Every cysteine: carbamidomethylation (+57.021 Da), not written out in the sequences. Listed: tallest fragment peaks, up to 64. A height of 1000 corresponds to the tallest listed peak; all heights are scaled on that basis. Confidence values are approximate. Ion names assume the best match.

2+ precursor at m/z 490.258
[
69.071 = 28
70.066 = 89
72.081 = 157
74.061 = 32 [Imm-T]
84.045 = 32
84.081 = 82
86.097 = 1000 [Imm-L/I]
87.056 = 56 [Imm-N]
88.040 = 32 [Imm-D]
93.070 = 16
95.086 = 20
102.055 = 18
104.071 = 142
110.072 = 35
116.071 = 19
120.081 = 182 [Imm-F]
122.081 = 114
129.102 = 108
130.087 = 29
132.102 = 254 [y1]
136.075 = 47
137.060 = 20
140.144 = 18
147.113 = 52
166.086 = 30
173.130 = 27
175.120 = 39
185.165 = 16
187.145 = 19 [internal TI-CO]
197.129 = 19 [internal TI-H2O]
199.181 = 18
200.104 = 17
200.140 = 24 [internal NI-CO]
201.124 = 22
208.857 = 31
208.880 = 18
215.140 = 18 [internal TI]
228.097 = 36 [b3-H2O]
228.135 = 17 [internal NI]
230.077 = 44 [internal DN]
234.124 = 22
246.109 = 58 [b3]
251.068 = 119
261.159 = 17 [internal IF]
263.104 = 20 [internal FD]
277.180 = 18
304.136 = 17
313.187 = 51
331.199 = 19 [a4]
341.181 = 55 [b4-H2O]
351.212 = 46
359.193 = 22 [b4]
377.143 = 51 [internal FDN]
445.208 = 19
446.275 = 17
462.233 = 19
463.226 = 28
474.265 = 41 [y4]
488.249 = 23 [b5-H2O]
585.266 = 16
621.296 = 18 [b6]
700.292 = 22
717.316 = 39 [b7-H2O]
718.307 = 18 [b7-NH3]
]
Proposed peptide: SGTIFDNIL, probability 0.98
Calculated mass: 978.5022 Da
Matched intensity: 56%
Cleavages seen: 5 of 8
Precursor neutral mass: 978.501 Da
Cleavage: one end was not made by the enzyme
Residues whose order the peaks leave open: S1-T3, N7-I8

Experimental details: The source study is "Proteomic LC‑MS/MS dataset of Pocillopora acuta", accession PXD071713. Biological source: Pocillopora acuta. Experimental condition: material: whole larvae (pool of 10); time: planula larva. The sample was digested using trypsin. Spectra were acquired by HCD fragmentation; the instrument was Q Exactive HF.